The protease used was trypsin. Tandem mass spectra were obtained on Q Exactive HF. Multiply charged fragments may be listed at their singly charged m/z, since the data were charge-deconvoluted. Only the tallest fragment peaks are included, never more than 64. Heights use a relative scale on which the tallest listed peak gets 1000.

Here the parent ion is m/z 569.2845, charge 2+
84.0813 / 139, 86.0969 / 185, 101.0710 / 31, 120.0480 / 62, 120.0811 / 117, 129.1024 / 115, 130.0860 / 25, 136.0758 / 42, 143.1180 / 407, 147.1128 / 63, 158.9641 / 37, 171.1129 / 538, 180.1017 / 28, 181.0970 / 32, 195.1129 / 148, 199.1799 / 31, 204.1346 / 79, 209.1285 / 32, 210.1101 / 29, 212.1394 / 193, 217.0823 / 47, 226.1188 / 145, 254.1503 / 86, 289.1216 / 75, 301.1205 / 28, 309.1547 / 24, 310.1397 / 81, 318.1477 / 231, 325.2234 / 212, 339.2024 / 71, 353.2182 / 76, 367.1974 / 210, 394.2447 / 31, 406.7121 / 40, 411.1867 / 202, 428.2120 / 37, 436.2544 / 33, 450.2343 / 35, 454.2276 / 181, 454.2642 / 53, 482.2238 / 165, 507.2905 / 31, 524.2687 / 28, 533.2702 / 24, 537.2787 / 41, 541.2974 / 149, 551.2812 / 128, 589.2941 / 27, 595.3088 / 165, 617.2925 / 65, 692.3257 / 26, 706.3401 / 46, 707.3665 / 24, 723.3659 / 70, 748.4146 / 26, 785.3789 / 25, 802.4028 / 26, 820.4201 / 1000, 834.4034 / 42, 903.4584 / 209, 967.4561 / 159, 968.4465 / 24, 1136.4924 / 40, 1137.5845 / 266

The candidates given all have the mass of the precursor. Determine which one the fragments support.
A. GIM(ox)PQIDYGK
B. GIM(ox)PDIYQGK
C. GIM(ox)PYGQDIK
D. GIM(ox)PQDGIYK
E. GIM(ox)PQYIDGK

(A)

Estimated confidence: 0.99
Peak labels: 84.0813 (imm. K-NH3); 86.0969 (imm. L/I); 101.0710 (imm. Q); 129.1024 (y1-H2O); 130.0860 (y1-NH3); 136.0758 (imm. Y); 143.1180 (a2); 147.1128 (y1); 171.1129 (b2); 204.1346 (y2); 226.1188 (internal PQ); 254.1503 (b3-CH4SO); 318.1477 (b3); 339.2024 (internal PQI); 367.1974 (y3); 454.2276 (internal PQID); 482.2238 (y4); 595.3088 (y5); 617.2925 (internal PQIDY); 706.3401 (y6-NH3); 723.3659 (y6); 802.4028 (y7-H2O); 820.4201 (y7); 903.4584 (y8-CH4SO); 967.4561 (y8)